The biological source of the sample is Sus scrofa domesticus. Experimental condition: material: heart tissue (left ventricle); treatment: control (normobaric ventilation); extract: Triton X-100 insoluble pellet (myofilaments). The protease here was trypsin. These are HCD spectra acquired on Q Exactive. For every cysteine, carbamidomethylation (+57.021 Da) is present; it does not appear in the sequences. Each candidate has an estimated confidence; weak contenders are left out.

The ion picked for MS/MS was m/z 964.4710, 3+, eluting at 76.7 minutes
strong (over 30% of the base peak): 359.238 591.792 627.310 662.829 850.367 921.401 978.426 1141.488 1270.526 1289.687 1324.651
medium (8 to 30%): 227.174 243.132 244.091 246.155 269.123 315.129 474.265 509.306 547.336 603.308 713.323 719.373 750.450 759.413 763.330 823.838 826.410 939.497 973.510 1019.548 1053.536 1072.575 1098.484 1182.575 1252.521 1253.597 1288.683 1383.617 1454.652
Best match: IIGPGAGEMINEAALALEYGASCEDIAR [very strong]
Chemical formula: C123H199N33O43S2
Calculated monoisotopic mass: 2890.3841 Da
Precursor error: +2.4 ppm
Explained intensity: 63%
Backbone bonds with an ion: 19 of 27
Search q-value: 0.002
Residues the ladder does not order: G3-A6, G7-M9, A27-R28
Ion assignments: b2+ (227.174); int. LE (243.132); int. NE (244.091); y2+ (246.155); int. NEA (315.129); y3+ (359.238); y4+ (474.265); b6+ (509.306); y5+ (603.308); y6+ (763.330); b9+ (826.410); y7+ (850.367); y8+ (921.401); b10+ (939.497); y9+ (978.426); b11+ (1053.536); y10+ (1141.488); b12+ (1182.575); y11-H2O+ (1252.521); y11+ (1270.526); b14+ (1324.651); y12+ (1383.617); y13+ (1454.652)